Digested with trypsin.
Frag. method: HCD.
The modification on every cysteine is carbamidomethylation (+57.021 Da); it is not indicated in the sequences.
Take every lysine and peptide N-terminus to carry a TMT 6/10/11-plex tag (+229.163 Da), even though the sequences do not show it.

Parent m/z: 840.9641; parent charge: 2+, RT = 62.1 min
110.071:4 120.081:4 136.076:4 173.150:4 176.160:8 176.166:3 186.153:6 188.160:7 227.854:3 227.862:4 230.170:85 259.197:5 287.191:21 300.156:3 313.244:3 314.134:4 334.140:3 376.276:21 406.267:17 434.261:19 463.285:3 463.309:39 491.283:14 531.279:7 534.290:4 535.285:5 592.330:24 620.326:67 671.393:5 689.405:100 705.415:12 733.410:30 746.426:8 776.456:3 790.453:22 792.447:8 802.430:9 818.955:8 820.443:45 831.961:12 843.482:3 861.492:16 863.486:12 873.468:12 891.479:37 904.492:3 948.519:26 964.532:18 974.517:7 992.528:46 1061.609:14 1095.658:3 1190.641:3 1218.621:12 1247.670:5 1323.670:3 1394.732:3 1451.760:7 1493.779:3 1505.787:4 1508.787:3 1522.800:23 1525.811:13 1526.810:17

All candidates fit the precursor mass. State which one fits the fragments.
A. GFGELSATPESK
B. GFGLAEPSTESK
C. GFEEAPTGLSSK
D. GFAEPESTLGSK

A, i.e. GFGELSATPESK. The b and y ion matches total 19 for A, 9 for B, 7 for C and 7 for D.

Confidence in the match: 99%
Fragment assignments: [(376.28, "y1"), (463.31, "y2"), (689.41, "y4"), (790.45, "y5"), (861.49, "y6"), (948.52, "y7"), (1061.61, "y8"), (1190.64, "y9"), (1247.67, "y10"), (1394.73, "y11"), (287.19, "b1"), (434.26, "b2"), (491.28, "b3"), (620.33, "b4"), (733.41, "b5"), (820.44, "b6"), (891.48, "b7"), (992.53, "b8"), (1218.62, "b10"), (671.39, "y4-H2O"), (843.48, "y6-H2O"), (802.43, "b6-H2O"), (873.47, "b7-H2O"), (974.52, "b8-H2O"), (259.20, "a1"), (406.27, "a2"), (463.29, "a3"), (592.33, "a4"), (705.42, "a5"), (792.45, "a6"), (863.49, "a7"), (964.53, "a8"), (831.96, "p-H2O++"), (300.16, "internal GEL"), (314.13, "internal PES"), (334.14, "internal FGE"), (120.08, "imm F"), (230.17, "tag ion")]